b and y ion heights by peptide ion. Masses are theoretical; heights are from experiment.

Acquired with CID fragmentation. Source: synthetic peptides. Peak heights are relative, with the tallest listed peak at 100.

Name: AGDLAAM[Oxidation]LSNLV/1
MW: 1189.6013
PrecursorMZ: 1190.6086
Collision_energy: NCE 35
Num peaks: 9
646.286 5 b7
692.365 2 y6
759.371 9 b8
763.402 2 y7
834.439 1 y8
846.403 6 b9
947.523 1 y9
960.445 11 b10
1073.530 100 b11

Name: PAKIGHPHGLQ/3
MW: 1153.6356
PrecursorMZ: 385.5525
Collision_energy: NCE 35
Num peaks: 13
147.076 19 y1
169.097 3 b2
260.160 2 y2
302.682 10 b6++
317.182 2 y3
419.738 15 b8++
429.733 2 y8++
448.248 21 b9++
493.780 7 y9++
504.791 100 b10++
529.299 15 y10++
551.294 7 y5
604.357 2 b6

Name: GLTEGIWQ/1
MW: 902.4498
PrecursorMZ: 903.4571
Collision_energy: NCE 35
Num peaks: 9
333.156 18 y2
401.203 3 b4
446.240 2 y3
458.225 6 b5
503.261 8 y4
571.309 66 b6
632.304 11 y5
733.352 26 y6
757.388 100 b7

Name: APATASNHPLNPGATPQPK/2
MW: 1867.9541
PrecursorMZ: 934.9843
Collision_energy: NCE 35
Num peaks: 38
341.182 2 b4
412.219 2 b5
469.277 17 y4
511.785 2 y10++
560.311 2 y11++
570.325 12 y5
586.296 1 b12++
613.294 6 b7
614.807 1 b13++
641.362 3 y6
685.862 2 y13++
698.383 4 y7
700.849 4 b15++
729.378 15 y14++
749.376 3 b16++
750.353 47 b8
764.897 6 y15++
795.436 56 y8
813.405 5 b17++
815.421 17 y16++
847.406 3 b9
850.939 15 y17++
861.932 2 b18++
899.466 17 y18++
909.479 12 y9
960.490 7 b10
1022.563 5 y10
1074.533 49 b11
1119.616 100 y11
1171.585 2 b12
1228.607 3 b13
1256.675 24 y12
1299.644 15 b14
1370.718 6 y13
1400.692 25 b15
1457.750 7 y14
1528.787 3 y15
1625.803 14 b17

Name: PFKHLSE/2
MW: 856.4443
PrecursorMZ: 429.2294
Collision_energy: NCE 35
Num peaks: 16
148.060 13 y1
235.092 54 y2
243.121 2 y4++
245.128 37 b2
307.169 1 y5++
312.187 15 b5++
348.177 16 y3
355.703 100 b6++
373.223 58 b3
380.703 10 y6++
485.235 47 y4
510.282 6 b4
613.330 89 y5
623.366 47 b5
710.398 15 b6
760.399 52 y6

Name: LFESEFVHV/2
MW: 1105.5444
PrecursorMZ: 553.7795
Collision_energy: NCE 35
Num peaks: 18
255.145 7 y2
261.160 58 b2
354.214 5 y3
359.182 27 y6++
390.202 14 b3
423.703 8 y7++
477.234 5 b4
495.240 83 b8++
497.237 4 y8++
501.282 17 y4
606.277 6 b5
630.325 6 y5
717.357 30 y6
753.345 3 b6
846.399 100 y7
852.414 5 b7
989.473 6 b8
993.468 4 y8

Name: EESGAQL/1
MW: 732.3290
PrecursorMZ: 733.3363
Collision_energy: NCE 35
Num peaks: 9
259.092 3 b2
260.160 23 y2
331.198 5 y3
346.124 4 b3
388.219 6 y4
474.183 31 b5
475.251 69 y5
602.242 100 b6
604.294 3 y6

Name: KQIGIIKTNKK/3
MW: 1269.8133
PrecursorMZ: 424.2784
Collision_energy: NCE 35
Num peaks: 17
147.113 7 y1
245.653 2 y4++
309.700 4 y5++
366.242 7 y6++
370.245 5 b3
389.251 4 y3
391.268 5 b7++
441.792 2 b8++
451.295 2 y8++
490.298 14 y4
498.814 16 b9++
507.837 14 y9++
540.350 100 b5
562.861 89 b10++
571.866 61 y10++
618.393 5 y5
653.434 7 b6

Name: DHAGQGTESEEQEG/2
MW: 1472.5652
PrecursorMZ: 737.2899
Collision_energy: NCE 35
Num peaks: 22
253.093 1 b2
324.130 1 b3
333.140 4 y3
462.183 3 y4
509.210 6 b5
566.232 2 b6
571.223 5 b11++
591.226 2 y5
635.253 23 b12++
667.279 6 b7
678.258 10 y6
679.776 3 y13++
699.774 100 b13++
796.322 17 b8
807.300 4 y7
883.354 6 b9
908.348 2 y8
965.369 4 y9
1012.397 20 b10
1141.439 21 b11
1221.487 1 y12
1269.498 20 b12

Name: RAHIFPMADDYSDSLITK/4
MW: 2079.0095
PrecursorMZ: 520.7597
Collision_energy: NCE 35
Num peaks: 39
183.106 2 b3++
248.160 9 y2
313.182 24 b5++
338.697 4 y6++
347.176 3 b9+++
361.245 13 y3
365.204 5 b3
382.213 31 y7++
385.519 6 b10+++
427.229 10 b7++
439.873 39 b11+++
462.747 32 b8++
463.745 24 y8++
468.884 61 b12+++
474.329 12 y4
478.288 16 b4
507.226 18 b13+++
536.237 8 b14+++
561.361 16 y5
573.931 8 b15+++
577.774 100 b10++
578.772 99 y10++
611.626 23 b16+++
614.291 2 y11++
618.298 11 y16+++
625.357 24 b5
641.977 2 y17+++
645.309 23 b17+++
659.306 60 b11++
676.388 44 y6
679.811 3 y12++
702.822 4 b12++
728.337 5 y13++
760.335 6 b13++
763.420 57 y7
803.851 6 b14++
860.393 10 b15++
916.935 2 b16++
926.483 3 y8

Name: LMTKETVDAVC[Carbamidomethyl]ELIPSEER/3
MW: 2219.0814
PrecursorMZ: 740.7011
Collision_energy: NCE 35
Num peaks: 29
309.148 3 y5++
365.690 1 y6++
486.753 1 y8++
520.236 3 y4
566.769 5 y9++
603.317 2 b5
616.303 2 y10++
617.289 100 y5
624.802 1 b11++
689.323 9 b12++
704.365 3 b6
709.335 3 y12++
730.373 18 y6
745.865 8 b13++
802.407 34 b14++
803.433 28 b7
809.393 1 y14++
843.457 6 y7
850.934 2 b15++
894.450 1 b16++
918.460 1 b8
958.971 2 b17++
972.500 4 y8
988.486 1 y17++
989.497 4 b9
1023.492 1 b18++
1088.566 7 b10
1132.530 3 y9
1603.807 1 b14

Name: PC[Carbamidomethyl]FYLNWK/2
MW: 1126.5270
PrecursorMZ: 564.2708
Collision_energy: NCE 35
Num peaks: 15
258.091 32 b2
280.663 1 y4++
333.192 11 y2
362.195 4 y5++
405.159 34 b3
435.729 7 y6++
447.235 21 y3
515.744 23 y7++
568.222 1 b4
681.307 11 b5
723.382 33 y5
795.349 7 b6
870.451 100 y6
981.429 7 b7
1030.481 30 y7